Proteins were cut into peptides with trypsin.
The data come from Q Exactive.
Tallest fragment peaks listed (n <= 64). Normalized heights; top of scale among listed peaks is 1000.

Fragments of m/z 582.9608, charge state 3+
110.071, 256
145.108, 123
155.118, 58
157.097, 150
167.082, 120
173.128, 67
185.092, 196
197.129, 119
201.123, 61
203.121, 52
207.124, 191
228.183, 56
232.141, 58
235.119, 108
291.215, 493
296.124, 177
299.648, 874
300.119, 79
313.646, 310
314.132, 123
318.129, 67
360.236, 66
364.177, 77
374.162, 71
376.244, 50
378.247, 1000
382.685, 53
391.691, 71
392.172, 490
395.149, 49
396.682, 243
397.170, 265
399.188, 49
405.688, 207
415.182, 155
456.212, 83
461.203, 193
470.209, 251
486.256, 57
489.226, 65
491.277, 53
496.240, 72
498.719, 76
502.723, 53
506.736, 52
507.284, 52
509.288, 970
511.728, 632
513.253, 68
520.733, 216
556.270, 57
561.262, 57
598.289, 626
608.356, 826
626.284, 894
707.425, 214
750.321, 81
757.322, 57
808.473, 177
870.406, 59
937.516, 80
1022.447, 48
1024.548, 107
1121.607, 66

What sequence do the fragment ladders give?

With a charge of 3+, the precursor at m/z 582.9608 amounts to 1745.861 Da as a neutral molecule.

y ladder (C-terminus first), start = water + proton (19.018):
y1 291.215: +272.197 = K(+144.10)
y2 378.247: +87.032 = S
y3 509.288: +131.041 = M
y4 608.356: +99.068 = V
y5 707.425: +99.069 = V
y6 808.473: +101.048 = T
y7 937.516: +129.043 = E
y8 1024.548: +87.032 = S
y9 1121.607: +97.059 = P
Last y ion to whole peptide (MH+): 625.26 = a gap of unknown composition

b-ion series, N-terminus onward, starting at 1.007 (a proton):
b1 232.141: +231.134 = S with the terminal +144.10
b2 392.172: +160.031 = C(+57.02)
b3 489.226: +97.054 = P
b4 626.284: +137.058 = H

The assignment is (+144.10)-SC(+57.02)PHPSETVVMSK(+144.10), and calculation gives its mass as 1745.868 Da.

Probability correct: 99%
Peak assignments: 291.215: y1 +K(+144.10); 378.247: y2 +S; 509.288: y3 +M; 608.356: y4 +V; 707.425: y5 +V; 808.473: y6 +T; 937.516: y7 +E; 1024.548: y8 +S; 1121.607: y9 +P; 232.141: b1 +(+144.10)-S; 392.172: b2 +C(+57.02); 489.226: b3 +P; 626.284: b4 +H; 313.646: b4^2+; 405.688: b6^2+ +PS; 470.209: b7^2+ +E; 520.733: b8^2+ +T; 360.236: y2-H2O; 491.277: y3-H2O; 374.162: b2-H2O; 396.682: b6-H2O^2+; 461.203: b7-H2O^2+; 1022.447: b8-H2O; 511.728: b8-H2O^2+; 561.262: b9-H2O^2+; 364.177: a2; 598.289: a4; 157.097: int. PS-CO; 167.082: int. PS-H2O; 173.128: int. TV-CO; 185.092: int. PS; 201.123: int. TV; 207.124: int. PH-CO; 235.119: int. PH; 296.124: int. PSE-H2O; 300.119: int. SET-H2O; 314.132: int. PSE; 318.129: int. SET; 395.149: int. C(+57.02)PH; 415.182: int. PSET; 110.071: imm H; 145.108: cleaved tag